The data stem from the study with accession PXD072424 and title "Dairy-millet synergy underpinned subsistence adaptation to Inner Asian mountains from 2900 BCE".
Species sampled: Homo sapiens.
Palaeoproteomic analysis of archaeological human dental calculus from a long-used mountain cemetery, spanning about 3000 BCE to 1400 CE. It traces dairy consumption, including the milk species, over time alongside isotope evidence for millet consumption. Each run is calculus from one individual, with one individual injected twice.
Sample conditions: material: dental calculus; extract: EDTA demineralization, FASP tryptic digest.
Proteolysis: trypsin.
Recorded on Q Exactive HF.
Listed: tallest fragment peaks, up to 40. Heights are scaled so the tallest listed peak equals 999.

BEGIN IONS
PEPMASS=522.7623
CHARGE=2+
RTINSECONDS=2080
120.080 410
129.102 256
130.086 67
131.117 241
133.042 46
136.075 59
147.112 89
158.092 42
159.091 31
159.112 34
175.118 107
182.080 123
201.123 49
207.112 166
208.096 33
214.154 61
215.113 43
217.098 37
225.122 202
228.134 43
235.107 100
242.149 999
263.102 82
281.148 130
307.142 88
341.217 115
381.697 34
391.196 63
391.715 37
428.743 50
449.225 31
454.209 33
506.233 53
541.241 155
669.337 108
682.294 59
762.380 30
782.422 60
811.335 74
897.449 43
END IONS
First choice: FDIKSFC[Carbamidomethyl]K
Assignment confidence: 0.99
Close rivals: none in contention
Modifications: carbamidomethylation on C7 | Chemical formula: C48H73N11O13S | Calculated monoisotopic mass: 1043.5110 Da | Mass error: -0.9 ppm | Bonds covered: 7 of 7 | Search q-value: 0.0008 | Protein's organism: Homo sapiens | Measured neutral mass: 1043.510 Da | Order not fixed by the main ion series: none
Fragment matches: y1 (147.11), y2 (307.14), y3 (454.21), y4 (541.24), y5 (669.34), y6 (782.42), y6++ (391.72), y7 (897.45), y7++ (449.23), b2 (263.10), y1-H2O (129.10), y1-NH3 (130.09), a2 (235.11), imm F (120.08), imm C(cam) (133.04)